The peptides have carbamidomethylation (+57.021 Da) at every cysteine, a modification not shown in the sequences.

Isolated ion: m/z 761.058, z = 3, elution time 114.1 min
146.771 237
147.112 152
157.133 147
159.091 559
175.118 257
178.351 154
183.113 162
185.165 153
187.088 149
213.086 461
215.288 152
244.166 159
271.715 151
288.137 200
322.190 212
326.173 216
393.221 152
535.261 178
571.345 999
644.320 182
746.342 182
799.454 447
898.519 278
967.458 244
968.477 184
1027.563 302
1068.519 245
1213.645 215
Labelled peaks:
m/z 147.112: y1
m/z 157.133: a2
m/z 159.091: Imm-W
m/z 213.086: internal DP
m/z 322.190: b3
m/z 326.173: internal IDP
m/z 393.221: b4
m/z 571.345: y5
m/z 799.454: y7
m/z 898.519: y8
m/z 967.458: b9
m/z 1027.563: y9
m/z 1068.519: b10
m/z 1213.645: y10
Likeliest peptide: LAHAFQNGQTWEVIDPDIVK
Estimated probability: 90%
Chemical formula: C104H157N27O31
Theoretical neutral mass: 2280.1539 Da
Intensity explained: 65%
Precursor neutral mass: 2280.152 Da
Peptide ends: one end was not made by the enzyme

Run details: Material from Arabidopsis thaliana was analysed. The digest was prepared with trypsin.